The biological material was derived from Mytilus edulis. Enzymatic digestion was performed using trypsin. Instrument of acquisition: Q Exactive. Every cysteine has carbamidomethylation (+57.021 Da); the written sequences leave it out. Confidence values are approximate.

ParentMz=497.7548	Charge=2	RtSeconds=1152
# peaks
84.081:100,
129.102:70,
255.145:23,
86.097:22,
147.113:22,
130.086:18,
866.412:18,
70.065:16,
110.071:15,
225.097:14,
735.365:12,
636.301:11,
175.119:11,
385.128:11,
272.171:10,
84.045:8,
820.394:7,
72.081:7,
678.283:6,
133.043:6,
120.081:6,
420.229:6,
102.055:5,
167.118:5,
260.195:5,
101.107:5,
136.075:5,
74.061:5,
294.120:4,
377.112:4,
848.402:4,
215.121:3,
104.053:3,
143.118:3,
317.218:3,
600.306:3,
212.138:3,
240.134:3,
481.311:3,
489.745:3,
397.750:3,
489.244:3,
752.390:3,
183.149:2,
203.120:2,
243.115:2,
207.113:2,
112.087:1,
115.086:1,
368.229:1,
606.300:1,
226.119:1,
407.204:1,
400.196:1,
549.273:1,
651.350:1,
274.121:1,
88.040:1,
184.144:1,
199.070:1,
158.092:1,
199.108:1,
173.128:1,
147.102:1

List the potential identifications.
KMVSECLK, confident

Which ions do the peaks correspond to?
{"147.113": "y1", "260.195": "y2", "420.229": "y3", "549.273": "y4", "636.301": "y5", "735.365": "y6", "866.412": "y7", "848.402": "b7", "129.102": "y1-H2O", "130.086": "y1-NH3", "243.115": "b2-NH3", "101.107": "a1", "489.244": "precursor-NH3^2", "377.112": "int SEC", "72.081": "V immonium", "84.045": "E-H2O immonium", "84.081": "K-NH3 immonium", "86.097": "L/I immonium", "102.055": "E immonium", "104.053": "M immonium", "133.043": "C(cam) immonium", "489.745": "precursor-NH3^2 isotope"}

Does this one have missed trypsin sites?
Cleavage was missed after K1, for a total of 1.

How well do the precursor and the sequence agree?
Theory gives m/z 497.7566; the error is then -3.7 ppm.

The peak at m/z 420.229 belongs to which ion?
The identity of the m/z 420.229 peak is y3: the last 3 residues (CLK), charge 1+.

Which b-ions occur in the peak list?
b7.